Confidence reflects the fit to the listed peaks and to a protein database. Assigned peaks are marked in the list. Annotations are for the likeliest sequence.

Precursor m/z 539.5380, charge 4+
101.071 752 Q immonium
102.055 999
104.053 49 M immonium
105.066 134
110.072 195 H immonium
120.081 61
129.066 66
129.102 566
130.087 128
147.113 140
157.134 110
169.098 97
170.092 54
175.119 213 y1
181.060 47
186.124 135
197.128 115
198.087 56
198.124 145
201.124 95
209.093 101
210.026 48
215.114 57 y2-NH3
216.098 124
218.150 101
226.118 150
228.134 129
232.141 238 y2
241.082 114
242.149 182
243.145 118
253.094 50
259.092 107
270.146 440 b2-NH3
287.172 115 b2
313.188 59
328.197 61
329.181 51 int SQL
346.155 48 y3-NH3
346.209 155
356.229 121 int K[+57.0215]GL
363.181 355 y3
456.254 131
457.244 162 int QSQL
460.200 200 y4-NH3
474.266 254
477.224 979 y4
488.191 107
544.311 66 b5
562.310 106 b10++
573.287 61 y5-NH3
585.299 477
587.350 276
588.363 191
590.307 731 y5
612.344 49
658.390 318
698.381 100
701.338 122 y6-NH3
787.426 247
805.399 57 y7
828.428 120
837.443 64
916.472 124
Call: TK[+57.0215]GLSILTHDVQSQLNMGR (medium)

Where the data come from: The sample was prepared from Homo sapiens. Sample conditions: strain: HEK293T; material: cell lysate; genotype: transient expression of GFP-TLNRD1; treatment: GFP-TLNRD1 bait; medium: DMEM with 10% fetal bovine serum; extract: GFP-Trap pulldown. Digestion of the proteins employed trypsin. The instrument was Orbitrap Fusion Lumos, and the fragmentation method was HCD.